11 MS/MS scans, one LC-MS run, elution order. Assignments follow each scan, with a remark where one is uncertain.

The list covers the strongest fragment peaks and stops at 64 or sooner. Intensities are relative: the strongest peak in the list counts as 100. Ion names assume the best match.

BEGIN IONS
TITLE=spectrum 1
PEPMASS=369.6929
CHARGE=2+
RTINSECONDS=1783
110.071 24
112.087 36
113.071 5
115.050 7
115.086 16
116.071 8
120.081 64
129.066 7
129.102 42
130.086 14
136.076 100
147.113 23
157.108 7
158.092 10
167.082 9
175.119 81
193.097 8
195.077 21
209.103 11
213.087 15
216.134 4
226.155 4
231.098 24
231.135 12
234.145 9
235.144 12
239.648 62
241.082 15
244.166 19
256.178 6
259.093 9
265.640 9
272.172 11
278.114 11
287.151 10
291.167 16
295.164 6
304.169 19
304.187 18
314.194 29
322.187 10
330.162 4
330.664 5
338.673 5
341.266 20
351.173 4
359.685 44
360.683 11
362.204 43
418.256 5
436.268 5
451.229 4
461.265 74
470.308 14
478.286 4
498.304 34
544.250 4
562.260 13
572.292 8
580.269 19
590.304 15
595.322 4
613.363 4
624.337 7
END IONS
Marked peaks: 115.050 (b2), 129.102 (y1-H2O), 130.086 (y1-NH3), 136.076 (immonium Y), 147.113 (y1), 216.134 (y2-H2O), 234.145 (y2), 278.114 (b3), 291.167 (y3), 362.204 (y4), 624.337 (y6)
Match: GGYVAGSK, 0.90
Mods: none; Precursor error: +0.6 ppm; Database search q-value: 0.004; Cleavage: one end was not made by the enzyme

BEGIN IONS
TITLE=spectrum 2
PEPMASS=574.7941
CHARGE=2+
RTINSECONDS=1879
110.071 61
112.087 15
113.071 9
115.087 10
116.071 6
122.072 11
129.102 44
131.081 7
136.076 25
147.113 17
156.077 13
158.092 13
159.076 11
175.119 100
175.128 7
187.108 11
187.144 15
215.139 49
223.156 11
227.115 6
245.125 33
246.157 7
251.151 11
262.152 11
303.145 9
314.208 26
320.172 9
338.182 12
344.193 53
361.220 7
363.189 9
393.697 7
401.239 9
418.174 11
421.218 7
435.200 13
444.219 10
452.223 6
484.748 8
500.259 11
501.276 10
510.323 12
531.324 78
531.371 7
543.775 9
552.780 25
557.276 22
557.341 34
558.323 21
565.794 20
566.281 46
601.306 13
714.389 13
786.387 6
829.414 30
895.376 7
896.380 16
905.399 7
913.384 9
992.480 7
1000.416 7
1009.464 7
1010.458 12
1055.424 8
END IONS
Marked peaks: 110.071 (immonium H), 112.087 (immonium R-NH3), 136.076 (immonium Y), 158.092 (y1-NH3), 175.119 (y1), 245.125 (y2-NH3), 262.152 (y2), 303.145 (b2-NH3), 320.172 (b2), 393.697 (b6++), 418.174 (b3-NH3), 435.200 (b3), 444.219 (b7++), 484.748 (y8-NH3++), 500.259 (y4), 565.794 (precursor-H2O++), 566.281 (precursor-NH3++), 601.306 (y5), 714.389 (y6), 786.387 (b6), 829.414 (y7)
Match: YRDLTHTSR, 0.99
Mods: none; Precursor error: +0.2 ppm; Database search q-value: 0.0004

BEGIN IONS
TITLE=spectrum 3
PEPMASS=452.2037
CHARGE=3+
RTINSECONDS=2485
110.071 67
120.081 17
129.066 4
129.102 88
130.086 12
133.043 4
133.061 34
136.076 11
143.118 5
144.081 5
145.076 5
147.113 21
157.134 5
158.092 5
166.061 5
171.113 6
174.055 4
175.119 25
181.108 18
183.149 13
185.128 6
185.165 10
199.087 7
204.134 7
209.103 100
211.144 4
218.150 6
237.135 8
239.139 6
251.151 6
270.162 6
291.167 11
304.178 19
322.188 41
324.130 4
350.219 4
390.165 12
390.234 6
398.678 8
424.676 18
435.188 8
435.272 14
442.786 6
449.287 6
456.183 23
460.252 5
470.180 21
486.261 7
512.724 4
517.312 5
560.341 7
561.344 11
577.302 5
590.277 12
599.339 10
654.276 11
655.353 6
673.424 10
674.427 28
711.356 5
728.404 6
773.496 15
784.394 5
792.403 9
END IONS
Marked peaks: 110.071 (immonium H), 120.081 (immonium F), 133.043 (immonium C(cam)), 133.061 (y1), 390.165 (b6++), 470.180 (b7++)
Match: HFEHNNC[+57.0215]LAVN, 0.40

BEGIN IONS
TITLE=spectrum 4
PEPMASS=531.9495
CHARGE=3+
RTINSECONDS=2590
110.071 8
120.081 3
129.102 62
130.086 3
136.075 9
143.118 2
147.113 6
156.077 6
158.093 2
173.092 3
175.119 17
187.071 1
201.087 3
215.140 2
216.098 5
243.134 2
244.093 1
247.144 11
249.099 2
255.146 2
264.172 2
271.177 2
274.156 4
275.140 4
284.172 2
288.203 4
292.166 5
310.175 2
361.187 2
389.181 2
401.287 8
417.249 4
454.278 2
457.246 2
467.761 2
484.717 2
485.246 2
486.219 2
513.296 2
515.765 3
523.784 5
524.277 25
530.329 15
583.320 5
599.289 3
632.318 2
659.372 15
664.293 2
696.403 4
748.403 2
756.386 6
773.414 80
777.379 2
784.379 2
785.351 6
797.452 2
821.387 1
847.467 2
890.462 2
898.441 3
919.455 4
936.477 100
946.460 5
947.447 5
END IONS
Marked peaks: 110.071 (immonium H), 129.102 (y1-H2O), 130.086 (y1-NH3), 147.113 (y1), 284.172 (y2), 292.166 (y5++), 454.278 (y4), 485.246 (b4), 583.320 (y5), 599.289 (b5), 696.403 (y6), 785.351 (b7), 898.441 (b8)
Match: RQEANQ[+0.9840]GLIEVAHK, 0.80 or RQEAN[+0.9840]QGLIEVAHK, 0.10
These differ only in where the modification sits.

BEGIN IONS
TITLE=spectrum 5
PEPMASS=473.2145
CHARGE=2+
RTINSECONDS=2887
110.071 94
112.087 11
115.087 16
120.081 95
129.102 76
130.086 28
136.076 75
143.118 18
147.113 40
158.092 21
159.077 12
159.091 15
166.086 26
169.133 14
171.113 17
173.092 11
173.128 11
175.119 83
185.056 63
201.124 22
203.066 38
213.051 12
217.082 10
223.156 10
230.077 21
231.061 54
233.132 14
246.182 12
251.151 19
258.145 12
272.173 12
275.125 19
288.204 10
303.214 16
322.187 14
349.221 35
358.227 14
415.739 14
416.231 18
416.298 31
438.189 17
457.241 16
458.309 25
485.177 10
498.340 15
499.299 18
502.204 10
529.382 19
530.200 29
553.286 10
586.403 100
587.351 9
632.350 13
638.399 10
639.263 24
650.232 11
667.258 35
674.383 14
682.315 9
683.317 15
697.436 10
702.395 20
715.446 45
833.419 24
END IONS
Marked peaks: 110.071 (immonium H), 120.081 (immonium F), 136.076 (immonium Y), 166.086 (y1), 213.051 (b2-NH3), 230.077 (b2), 416.231 (y3), 438.189 (YHH internal), 502.204 (a4), 530.200 (b4), 553.286 (y4), 639.263 (a5), 650.232 (b5-NH3), 667.258 (b5)
Match: DNYHHIF, 0.65

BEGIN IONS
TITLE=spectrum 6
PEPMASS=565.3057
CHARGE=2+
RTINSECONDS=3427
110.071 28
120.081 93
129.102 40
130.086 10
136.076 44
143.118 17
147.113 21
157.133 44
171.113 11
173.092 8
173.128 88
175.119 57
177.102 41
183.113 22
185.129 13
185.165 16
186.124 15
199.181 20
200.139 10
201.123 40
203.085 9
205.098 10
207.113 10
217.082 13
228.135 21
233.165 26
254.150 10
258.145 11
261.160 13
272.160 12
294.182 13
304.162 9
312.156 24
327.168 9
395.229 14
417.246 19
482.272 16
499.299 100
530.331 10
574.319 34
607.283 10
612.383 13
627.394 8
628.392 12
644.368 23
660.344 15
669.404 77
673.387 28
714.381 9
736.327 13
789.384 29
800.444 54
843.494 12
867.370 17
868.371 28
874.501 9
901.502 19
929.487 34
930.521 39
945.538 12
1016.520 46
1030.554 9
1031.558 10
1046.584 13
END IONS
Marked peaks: 173.128 (a2), 175.119 (y1), 183.113 (b2-H2O), 201.123 (b2), 312.156 (b3-H2O), 482.272 (y4-NH3), 499.299 (y4), 612.383 (y5), 669.404 (y6), 800.444 (y7), 929.487 (y8), 1016.520 (y9)
Match: ISEMGLPLNR, 0.99
Mods: none; Precursor error: +0.6 ppm; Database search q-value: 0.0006; Cleavage: one end was not made by the enzyme

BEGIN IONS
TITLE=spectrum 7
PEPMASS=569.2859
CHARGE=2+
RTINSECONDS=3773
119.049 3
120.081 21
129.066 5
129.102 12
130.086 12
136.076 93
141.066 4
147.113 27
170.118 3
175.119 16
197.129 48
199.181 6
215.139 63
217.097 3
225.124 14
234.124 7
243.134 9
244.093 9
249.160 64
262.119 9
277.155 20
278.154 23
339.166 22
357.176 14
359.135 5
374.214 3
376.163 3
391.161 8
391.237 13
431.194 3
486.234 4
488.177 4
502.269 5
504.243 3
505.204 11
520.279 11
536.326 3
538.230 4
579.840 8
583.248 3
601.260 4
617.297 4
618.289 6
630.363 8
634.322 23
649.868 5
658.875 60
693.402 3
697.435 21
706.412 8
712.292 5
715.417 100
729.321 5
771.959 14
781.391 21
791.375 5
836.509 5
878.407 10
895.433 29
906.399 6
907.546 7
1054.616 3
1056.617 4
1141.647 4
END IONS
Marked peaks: 120.081 (immonium F), 129.102 (y1-H2O), 130.086 (y1-NH3), 147.113 (y1), 215.139 (a2), 225.124 (b2-H2O), 243.134 (b2), 278.154 (y2), 339.166 (b3-H2O), 357.176 (b3), 374.214 (y3-NH3), 376.163 (NFN internal), 391.161 (FNE internal), 391.237 (y3), 486.234 (b4-H2O), 502.269 (y4-H2O), 504.243 (b4), 505.204 (NFNE internal), 520.279 (y4), 601.260 (b5-NH3), 617.297 (y5-NH3), 618.289 (b5), 634.322 (y5), 729.321 (b6-H2O), 781.391 (y6), 878.407 (y7-NH3), 895.433 (y7)
Match: ELNFNELMK, 0.99
Mods: none; Precursor error: +3.2 ppm; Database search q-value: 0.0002; Cleavage: one end was not made by the enzyme

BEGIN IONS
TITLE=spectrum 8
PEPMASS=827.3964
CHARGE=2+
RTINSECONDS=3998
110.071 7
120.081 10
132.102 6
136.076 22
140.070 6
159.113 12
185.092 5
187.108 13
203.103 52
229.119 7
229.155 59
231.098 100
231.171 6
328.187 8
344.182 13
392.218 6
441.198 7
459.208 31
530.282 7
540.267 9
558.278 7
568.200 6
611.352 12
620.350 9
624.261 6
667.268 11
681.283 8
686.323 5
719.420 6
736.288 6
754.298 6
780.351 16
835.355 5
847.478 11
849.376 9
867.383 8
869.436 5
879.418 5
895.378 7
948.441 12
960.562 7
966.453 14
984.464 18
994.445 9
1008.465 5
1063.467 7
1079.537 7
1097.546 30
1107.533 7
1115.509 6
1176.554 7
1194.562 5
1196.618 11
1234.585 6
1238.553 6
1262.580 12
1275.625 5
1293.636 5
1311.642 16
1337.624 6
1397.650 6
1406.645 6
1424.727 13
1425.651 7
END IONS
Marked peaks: 110.071 (immonium H), 120.081 (immonium F), 132.102 (y1), 136.076 (immonium Y), 229.155 (y2), 392.218 (y3), 686.323 (b6), 1115.509 (b11), 1234.585 (a12), 1262.580 (b12), 1397.650 (a13), 1425.651 (b13)
Match: LSSFNHGVDTGFYPL, 0.60

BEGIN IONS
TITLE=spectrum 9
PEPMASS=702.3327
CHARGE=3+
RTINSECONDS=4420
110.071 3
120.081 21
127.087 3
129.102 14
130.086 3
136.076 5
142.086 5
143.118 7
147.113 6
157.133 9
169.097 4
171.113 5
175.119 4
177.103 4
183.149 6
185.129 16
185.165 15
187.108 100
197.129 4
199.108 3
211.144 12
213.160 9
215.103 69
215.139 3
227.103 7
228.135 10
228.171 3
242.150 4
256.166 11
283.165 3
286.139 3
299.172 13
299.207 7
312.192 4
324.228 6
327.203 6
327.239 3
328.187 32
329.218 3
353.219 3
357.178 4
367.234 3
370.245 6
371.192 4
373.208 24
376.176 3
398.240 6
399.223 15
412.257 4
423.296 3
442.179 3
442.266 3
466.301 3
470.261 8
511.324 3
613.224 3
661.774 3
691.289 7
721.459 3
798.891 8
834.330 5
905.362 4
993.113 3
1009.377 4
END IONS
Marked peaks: no ion series assigned
Match: no peptide assigned

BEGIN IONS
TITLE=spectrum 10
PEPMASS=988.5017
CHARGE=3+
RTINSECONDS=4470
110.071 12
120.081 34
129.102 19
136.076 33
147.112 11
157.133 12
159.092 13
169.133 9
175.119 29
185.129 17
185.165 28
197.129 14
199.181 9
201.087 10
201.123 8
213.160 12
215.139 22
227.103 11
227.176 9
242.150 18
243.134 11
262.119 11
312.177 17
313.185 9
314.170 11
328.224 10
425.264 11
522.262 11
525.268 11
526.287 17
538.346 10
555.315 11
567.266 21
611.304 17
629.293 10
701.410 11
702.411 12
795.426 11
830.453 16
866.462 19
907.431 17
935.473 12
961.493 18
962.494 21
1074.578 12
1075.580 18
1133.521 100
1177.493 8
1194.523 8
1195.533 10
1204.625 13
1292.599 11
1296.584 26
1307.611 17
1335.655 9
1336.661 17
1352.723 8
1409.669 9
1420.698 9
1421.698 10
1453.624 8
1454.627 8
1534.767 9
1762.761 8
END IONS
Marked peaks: 110.071 (immonium H), 129.102 (y1-H2O), 136.076 (immonium Y), 147.112 (y1), 525.268 (y4), 866.462 (y7), 907.431 (y15++), 935.473 (b9)
Match: SVDPHTGQIITELLEQDGYEVIYNTK with an M+1 precursor, 0.50 or LEWVASISSGGSTYYPDSVKGRFTISR, 0.15
Different peptides fit this precursor.

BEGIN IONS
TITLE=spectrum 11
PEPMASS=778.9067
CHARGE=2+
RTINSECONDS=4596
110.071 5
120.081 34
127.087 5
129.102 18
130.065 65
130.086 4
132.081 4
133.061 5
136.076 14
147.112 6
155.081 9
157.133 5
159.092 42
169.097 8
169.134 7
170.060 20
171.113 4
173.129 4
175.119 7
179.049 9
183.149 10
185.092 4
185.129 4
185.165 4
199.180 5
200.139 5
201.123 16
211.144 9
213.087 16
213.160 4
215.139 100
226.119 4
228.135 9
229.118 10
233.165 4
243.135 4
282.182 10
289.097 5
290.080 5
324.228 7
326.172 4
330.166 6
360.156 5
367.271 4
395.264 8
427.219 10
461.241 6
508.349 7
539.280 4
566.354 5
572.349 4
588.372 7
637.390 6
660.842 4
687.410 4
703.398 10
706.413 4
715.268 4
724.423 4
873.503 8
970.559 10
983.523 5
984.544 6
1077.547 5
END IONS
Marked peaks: 120.081 (immonium F), 169.097 (b2), 215.139 (y2), 282.182 (b3), 324.228 (PII internal), 330.166 (y3), 360.156 (FPD internal), 367.271 (a4), 395.264 (b4), 427.219 (y4), 508.349 (b5), 566.354 (PIILE internal), 637.390 (b6), 706.413 (b7-H2O), 724.423 (b7), 983.523 (b9)
Match: APIILESMQFPDPV, 0.99
Mods: none; Precursor error: +2.1 ppm; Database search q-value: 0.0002; Cleavage: one end was not made by the enzyme

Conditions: The digestion used trypsin. Which instrument and fragmentation? Orbitrap Exploris 480 and HCD.